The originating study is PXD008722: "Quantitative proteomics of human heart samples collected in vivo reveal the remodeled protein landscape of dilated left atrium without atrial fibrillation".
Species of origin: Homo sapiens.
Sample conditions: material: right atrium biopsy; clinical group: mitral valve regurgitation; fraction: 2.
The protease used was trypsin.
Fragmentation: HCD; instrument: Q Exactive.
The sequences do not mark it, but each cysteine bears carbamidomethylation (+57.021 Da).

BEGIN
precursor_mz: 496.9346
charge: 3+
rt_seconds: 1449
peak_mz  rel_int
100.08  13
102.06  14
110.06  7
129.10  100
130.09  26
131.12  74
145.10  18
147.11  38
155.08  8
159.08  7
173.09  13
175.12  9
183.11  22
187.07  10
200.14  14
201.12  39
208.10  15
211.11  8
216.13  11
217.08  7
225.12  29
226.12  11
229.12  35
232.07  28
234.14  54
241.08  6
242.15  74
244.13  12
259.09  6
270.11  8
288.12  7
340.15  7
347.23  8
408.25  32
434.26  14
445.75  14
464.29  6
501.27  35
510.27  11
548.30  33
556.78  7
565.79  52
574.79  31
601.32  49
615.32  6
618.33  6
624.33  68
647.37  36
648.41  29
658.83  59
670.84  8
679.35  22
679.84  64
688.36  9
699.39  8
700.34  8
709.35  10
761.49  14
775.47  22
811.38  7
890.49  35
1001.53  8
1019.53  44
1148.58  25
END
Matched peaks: 147.11 y1 +K | 234.14 y2 +S | 347.23 y3 +L | 434.26 y4 +S | 548.30 y5 +N | 647.37 y6 +V | 775.47 y7 +K | 890.49 y8 +D | 445.75 y8^2 | 1019.53 y9 +E | 510.27 y9^2 | 1148.58 y10 +E | 574.79 y10^2 | 624.33 y11^2 +V | 688.36 y12^2 +Q | 242.15 b2 +LQ | 129.10 y1-H2O | 130.09 y1-NH3 | 216.13 y2-H2O | 1001.53 y9-H2O | 565.79 y10-H2O^2 | 615.32 y11-H2O^2 | 679.35 y12-H2O^2 | 679.84 y12-NH3^2 | 225.12 b2-NH3 | 183.11 internal SL-H2O | 201.12 internal SL | 211.11 internal VE-H2O | 229.12 internal VE | 241.08 internal EE-H2O | 244.13 internal DK | 259.09 internal EE | 102.06 imm. E
Peptide candidates:
1. LQVEEDKVNSLSK	secure, 99%
Mods: none | Elemental formula: C63H109N17O24 | Calculated monoisotopic mass: 1487.7831 Da | Backbone bonds with an ion: 12 of 12 | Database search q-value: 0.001 | Protein match: Myosin-6 (MYH6, P13533) | Observed mass: 1487.782 Da